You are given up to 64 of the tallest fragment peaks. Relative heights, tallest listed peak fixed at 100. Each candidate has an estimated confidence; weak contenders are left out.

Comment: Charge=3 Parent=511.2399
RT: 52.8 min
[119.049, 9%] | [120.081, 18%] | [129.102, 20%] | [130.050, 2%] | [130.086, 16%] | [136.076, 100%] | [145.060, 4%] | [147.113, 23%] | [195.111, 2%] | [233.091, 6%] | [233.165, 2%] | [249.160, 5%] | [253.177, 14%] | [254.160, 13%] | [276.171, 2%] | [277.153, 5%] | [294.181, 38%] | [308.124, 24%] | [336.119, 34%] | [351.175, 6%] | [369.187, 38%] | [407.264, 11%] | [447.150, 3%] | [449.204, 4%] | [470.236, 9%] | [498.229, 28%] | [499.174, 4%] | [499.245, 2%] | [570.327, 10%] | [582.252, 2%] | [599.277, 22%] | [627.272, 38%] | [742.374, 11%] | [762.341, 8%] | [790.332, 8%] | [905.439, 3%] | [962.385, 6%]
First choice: RPDEEYD(+57.02)YLFK, probable
Theoretical neutral mass: 1530.6991 Da
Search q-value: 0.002
Observed mass: 1530.698 Da
Order not shown by the fragments: R1-P2
Labelled peaks:
- y1, 147.11
- y2, 294.18
- y3, 407.26
- y4, 570.33
- y5, 742.37
- y6, 905.44
- b2, 254.16
- b3, 369.19
- b4, 498.23
- b5, 627.27
- b6, 790.33
- b7, 962.39
- y1-H2O, 129.10
- y1-NH3, 130.09
- y2-H2O, 276.17
- y2-NH3, 277.15
- b3-H2O, 351.18
- a4, 470.24
- a5, 599.28
- a6, 762.34
- internal YD(+57.02)-CO, 308.12
- internal YD(+57.02), 336.12
- internal D(+57.02)YL, 449.20
- imm. F, 120.08
- imm. Y, 136.08

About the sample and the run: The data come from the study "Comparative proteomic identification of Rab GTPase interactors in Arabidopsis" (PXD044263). Sampled organism(s): Arabidopsis thaliana. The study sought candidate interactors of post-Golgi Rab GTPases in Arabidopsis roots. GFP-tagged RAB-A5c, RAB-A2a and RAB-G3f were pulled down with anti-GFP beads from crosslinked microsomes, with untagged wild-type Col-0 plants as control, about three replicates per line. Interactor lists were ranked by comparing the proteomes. Experimental condition: strain: Col-0; material: roots; treatment: naphthyl acetic acid; dose: 5 µM; time: 3 days after treatment (17 days growth); medium: 0.3x Murashige and Skoog, 1% sucrose, liquid; extract: anti-GFP co-immunoprecipitation of crosslinked microsomes. Protease used: trypsin. The peptides were measured on Q Exactive.